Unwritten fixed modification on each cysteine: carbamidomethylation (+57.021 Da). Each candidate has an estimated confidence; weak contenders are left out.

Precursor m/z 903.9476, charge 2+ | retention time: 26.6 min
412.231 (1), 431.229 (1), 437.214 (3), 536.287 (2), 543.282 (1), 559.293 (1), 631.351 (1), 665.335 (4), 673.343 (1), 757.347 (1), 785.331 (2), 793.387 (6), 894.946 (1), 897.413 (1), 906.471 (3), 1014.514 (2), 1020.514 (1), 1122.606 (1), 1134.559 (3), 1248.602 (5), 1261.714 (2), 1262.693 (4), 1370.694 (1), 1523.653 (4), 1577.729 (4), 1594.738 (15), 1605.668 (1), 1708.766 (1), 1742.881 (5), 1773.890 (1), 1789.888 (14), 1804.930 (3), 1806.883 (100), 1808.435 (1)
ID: VIAM(+15.99)QNGGNIQEVFDR
Posterior probability: 0.99
Other contenders: -
Modified residues: oxidation on M4; Theoretical neutral mass: 1805.8730 Da; Cleavages seen: 10 of 15; Measured neutral mass: 1805.881 Da
Fragment ions:
| m/z | ion |
|---|---|
| 431.229 | b4+ |
| 437.214 | y3+ |
| 536.287 | y4+ |
| 559.293 | b5+ |
| 665.335 | y5+ |
| 673.343 | b6+ |
| 793.387 | y6+ |
| 894.946 | prec-H2O++ |
| 906.471 | y7+ |
| 1014.514 | b10+ |
| 1020.514 | y8+ |
| 1134.559 | y10+ |
| 1248.602 | y11+ |
| 1370.694 | b13+ |
| 1577.729 | y14-NH3+ |
| 1594.738 | y14+ |
| 1806.883 | prec+ |

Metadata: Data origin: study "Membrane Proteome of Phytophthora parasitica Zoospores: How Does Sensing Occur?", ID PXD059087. Sample origin: Phytophthora nicotianae. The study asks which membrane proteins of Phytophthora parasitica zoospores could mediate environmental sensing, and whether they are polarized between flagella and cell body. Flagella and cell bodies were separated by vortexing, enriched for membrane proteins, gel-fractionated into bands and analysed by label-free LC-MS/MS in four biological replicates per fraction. Sample conditions: material: zoospore flagella membrane fraction; time: zoospore stage; medium: V8 liquid medium, then 2% water agar for 7 days, zoospores released in water; extract: membrane-enriched (Mem-PER), SDS-PAGE gel band in-gel tryptic digest. The protease used was trypsin. Which instrument? timsTOF Pro.